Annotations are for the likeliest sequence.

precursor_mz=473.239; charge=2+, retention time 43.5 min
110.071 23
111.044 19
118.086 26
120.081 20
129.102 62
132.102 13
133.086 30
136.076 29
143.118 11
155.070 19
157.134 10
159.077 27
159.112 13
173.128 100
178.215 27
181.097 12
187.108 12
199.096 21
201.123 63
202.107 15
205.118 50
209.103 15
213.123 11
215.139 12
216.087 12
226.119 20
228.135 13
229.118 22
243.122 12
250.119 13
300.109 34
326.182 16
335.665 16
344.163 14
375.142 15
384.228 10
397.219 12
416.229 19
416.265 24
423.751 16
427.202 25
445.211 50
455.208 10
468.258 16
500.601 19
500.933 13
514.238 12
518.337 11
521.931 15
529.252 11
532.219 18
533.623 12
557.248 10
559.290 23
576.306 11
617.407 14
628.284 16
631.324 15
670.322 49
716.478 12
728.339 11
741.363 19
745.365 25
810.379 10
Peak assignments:
- y1, 118.086
- y2, 205.118
- b3, 344.163
- b4, 445.211
- b6, 670.322
- b7, 741.363
- y2-H2O, 187.108
- b2-CH4SO, 181.097
- b4-H2O, 427.202
- b8-H2O, 810.379
Proposed sequence: M[+15.9949]PVTPQASV
Certainty: 99%
Alternatives: none in contention
Elemental formula: C40H68N10O14S
Bond coverage: 5 of 8
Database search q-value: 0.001
Measured neutral mass: 944.463 Da

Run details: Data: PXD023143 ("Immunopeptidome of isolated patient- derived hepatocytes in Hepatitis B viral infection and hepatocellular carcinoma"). The sample derives from Homo sapiens. Experimental condition: extract: HLA-I bound peptides (immunoprecipitation). The spectra come from peptides that were not subjected to protease digestion. Recorded with HCD fragmentation (instrument: Orbitrap Fusion Lumos).